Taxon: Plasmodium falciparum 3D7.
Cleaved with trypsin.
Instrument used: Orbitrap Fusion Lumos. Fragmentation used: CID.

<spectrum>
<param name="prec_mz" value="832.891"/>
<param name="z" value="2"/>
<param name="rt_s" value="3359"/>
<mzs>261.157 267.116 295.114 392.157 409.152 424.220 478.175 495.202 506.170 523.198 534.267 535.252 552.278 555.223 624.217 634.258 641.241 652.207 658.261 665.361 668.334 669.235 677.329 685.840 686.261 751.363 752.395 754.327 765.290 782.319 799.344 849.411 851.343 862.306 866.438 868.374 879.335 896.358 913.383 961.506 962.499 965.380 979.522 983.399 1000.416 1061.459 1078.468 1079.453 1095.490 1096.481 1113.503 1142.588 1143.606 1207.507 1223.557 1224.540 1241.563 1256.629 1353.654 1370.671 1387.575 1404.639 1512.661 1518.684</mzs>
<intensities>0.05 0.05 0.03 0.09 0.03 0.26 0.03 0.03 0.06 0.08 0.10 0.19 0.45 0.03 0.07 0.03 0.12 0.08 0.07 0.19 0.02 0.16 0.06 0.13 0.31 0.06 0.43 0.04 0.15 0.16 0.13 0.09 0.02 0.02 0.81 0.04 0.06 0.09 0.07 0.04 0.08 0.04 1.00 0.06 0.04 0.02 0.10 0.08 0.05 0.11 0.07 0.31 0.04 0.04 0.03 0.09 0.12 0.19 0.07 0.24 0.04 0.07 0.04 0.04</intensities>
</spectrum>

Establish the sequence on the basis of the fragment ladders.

Since the precursor at m/z 832.891 has charge 2+, its neutral mass is 1663.767 Da.

y-ion series, C-terminus onward, starting at 19.018 (water plus a proton):
y2 261.157: +242.139 = tentatively E + L/I, or K + N, order unknown
y3 424.220: +163.063 = Y
y4 552.278: +128.058 = Q
y5 665.361: +113.083 = L/I
y6 752.395: +87.034 = S
y7 866.438: +114.043 = N
y8 979.522: +113.084 = L/I
y9 1142.588: +163.066 = Y
y10 1256.629: +114.041 = N
y11 1370.671: +114.042 = N
The last y ion falls 294.10 short of MH+, which corresponds to tentatively F + M(+15.99), or M + Y, order unknown

Series: b; read from: N-terminus; start: a proton (1.007):
b2 295.114: +294.107 = tentatively F + M(+15.99), or M + Y, order unknown
b3 409.152: +114.038 = N
b4 523.198: +114.046 = N
b5 686.261: +163.063 = Y
b6 799.344: +113.083 = L/I
b7 913.383: +114.039 = N
b8 1000.416: +87.033 = S
b9 1113.503: +113.087 = L/I
b10 1241.563: +128.060 = Q
b11 1404.639: +163.076 = Y
The last b ion falls 242.13 short of MH+ minus water, which corresponds to tentatively E + L/I, or K + N, order unknown

Partial sequence: <294.107>NNYLNSLQY<242.139>. Leu and Ile weigh the same, so both are written L.

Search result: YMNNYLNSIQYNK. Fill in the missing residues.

294.107 = YM (calculated 294.104)
242.139 = NK (calculated 242.138)
The peptide's calculated mass is 1663.766 Da.

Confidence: 99%
Labelled peaks:
m/z 979.52: y8
m/z 866.44: y7
m/z 552.28: y4
m/z 752.40: y6
m/z 686.26: b5
m/z 1142.59: y9
m/z 424.22: y3
m/z 1370.67: y11
m/z 535.25: y4-NH3
m/z 665.36: y5
m/z 1256.63: y10
m/z 782.32: b6-NH3
m/z 669.24: b5-NH3
m/z 685.84: y11++
m/z 799.34: b6
m/z 1241.56: b10
m/z 1096.48: b9-NH3
m/z 534.27: y4-H2O
m/z 896.36: b7-NH3
m/z 1224.54: b10-NH3
m/z 392.16: internal-NNY
m/z 849.41: y7-NH3
m/z 962.50: y8-NH3
m/z 523.20: b4
m/z 1353.65: y11-NH3
m/z 913.38: b7
m/z 658.26: a5
m/z 1404.64: b11
m/z 1113.50: b9
m/z 751.36: y12++
m/z 677.33: y11-NH3++
m/z 506.17: b4-NH3
m/z 983.40: b8-NH3
m/z 261.16: y2
m/z 1095.49: b9-H2O
m/z 267.12: a2
m/z 1000.42: b8
m/z 961.51: y8-H2O
m/z 409.15: b3
m/z 1223.56: b10-H2O
m/z 295.11: b2
m/z 495.20: a4